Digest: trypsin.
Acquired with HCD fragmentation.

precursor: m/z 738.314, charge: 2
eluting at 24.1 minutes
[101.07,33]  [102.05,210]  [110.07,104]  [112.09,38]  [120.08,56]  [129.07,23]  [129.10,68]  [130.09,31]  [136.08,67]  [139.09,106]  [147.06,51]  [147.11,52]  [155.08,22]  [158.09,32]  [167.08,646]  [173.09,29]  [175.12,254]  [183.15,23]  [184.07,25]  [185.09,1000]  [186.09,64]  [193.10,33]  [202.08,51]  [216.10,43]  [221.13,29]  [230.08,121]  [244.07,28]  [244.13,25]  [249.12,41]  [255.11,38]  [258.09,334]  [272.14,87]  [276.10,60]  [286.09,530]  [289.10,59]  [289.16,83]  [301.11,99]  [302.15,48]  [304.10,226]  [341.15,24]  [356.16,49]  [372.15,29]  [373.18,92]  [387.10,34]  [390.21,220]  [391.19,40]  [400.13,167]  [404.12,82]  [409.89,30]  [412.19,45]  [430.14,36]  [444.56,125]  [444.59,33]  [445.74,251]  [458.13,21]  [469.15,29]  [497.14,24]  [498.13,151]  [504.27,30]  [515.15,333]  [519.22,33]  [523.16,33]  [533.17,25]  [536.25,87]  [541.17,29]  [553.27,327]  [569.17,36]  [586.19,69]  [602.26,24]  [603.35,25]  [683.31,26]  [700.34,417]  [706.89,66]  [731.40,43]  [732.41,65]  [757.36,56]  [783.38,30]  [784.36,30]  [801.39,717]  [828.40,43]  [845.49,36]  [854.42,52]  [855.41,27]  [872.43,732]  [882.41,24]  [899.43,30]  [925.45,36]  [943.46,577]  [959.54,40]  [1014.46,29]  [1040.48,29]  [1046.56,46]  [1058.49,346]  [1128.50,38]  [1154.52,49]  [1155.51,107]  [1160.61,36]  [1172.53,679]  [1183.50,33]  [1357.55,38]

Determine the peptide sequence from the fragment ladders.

At charge 2+, a precursor m/z of 738.314 gives a neutral mass of 1474.613 Da.

y-ion ladder, read starting at the C-terminus, from H2O plus a proton (19.018):
y1 175.12: +156.10 = R
y2 289.16: +114.04 = N
y3 390.21: +101.05 = T
y4 553.27: +163.06 = Y
y5 700.34: +147.07 = F
y6 801.39: +101.05 = T
y7 872.43: +71.04 = A
y8 943.46: +71.03 = A
y9 1058.49: +115.03 = D
y10 1172.53: +114.04 = N
Delta (MH+ - last y): 303.09 = residues left unassigned

b ions in order from the N-terminus, measured from a proton (1.007):
b ion 304.10: +303.09 = residues left unassigned
b ion 533.17: +229.07 = possibly D + N (order not shown)

Partial sequence: <303.09>NDAATFYTNR.

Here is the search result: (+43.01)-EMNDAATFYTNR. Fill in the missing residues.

303.09 Da is (+43.01)-EM, whose residues add up to 303.089.
Total: 1474.615 Da calculated, 1474.613 Da from the precursor.

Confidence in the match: 0.99
Peak identities: 175.12 y1 +R, 289.16 y2 +N, 390.21 y3 +T, 553.27 y4 +Y, 700.34 y5 +F, 801.39 y6 +T, 872.43 y7 +A, 943.46 y8 +A, 1058.49 y9 +D, 1172.53 y10 +N, 304.10 b2 +(+43.01)-EM, 533.17 b4 +ND, 158.09 y1-NH3, 272.14 y2-NH3, 373.18 y3-NH3, 536.25 y4-NH3, 683.31 y5-NH3, 783.38 y6-H2O, 784.36 y6-NH3, 854.42 y7-H2O, 925.45 y8-H2O, 1040.48 y9-H2O, 1154.52 y10-H2O, 1155.51 y10-NH3, 286.09 b2-H2O, 400.13 b3-H2O, 515.15 b4-H2O, 586.19 b5-H2O, 276.10 a2, 155.08 internal-AT-H2O, 173.09 internal-AT, 202.08 internal-ND-CO, 216.10 internal-TN, 221.13 internal-TF-CO, 230.08 internal-ND, 244.13 internal-AAT, 249.12 internal-TF, 301.11 internal-NDA, 372.15 internal-NDAA, 412.19 internal-TFY, 102.05 imm(E), 112.09 imm(R-NH3), 120.08 imm(F), 136.08 imm(Y)